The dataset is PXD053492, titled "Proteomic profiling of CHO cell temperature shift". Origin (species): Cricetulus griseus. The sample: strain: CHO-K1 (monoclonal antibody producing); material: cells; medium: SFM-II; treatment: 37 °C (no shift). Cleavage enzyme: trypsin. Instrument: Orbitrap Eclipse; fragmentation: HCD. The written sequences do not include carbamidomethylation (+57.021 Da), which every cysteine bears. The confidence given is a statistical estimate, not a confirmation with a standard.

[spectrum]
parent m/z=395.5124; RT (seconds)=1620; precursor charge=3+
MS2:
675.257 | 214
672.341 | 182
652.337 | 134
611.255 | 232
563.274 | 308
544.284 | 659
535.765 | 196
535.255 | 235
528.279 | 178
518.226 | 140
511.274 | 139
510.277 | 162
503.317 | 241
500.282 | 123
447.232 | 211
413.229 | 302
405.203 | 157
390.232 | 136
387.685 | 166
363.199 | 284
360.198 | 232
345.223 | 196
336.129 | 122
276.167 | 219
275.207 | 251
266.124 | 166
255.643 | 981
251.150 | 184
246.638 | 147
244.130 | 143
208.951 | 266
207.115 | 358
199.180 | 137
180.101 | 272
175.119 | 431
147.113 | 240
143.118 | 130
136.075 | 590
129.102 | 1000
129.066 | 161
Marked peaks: 175.119: y1 +R, 276.167: y2 +T, 413.229: y3 +H, 207.115: y3^2, 510.277: y4 +P, 255.643: y4^2, 129.066: b2 +AG, 675.257: b6, 246.638: y4-18^2, 611.255: b6-64
Possible sequences:
1. AGFHM(+15.99)DPHTR (98%)
Modified residues: oxidation on M5; Mass error: -3.3 ppm; Share of listed intensity explained: 30%; Backbone bonds with an ion: 5 of 9; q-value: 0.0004; Order not fixed by the main ion series: A1-G2, F3-D6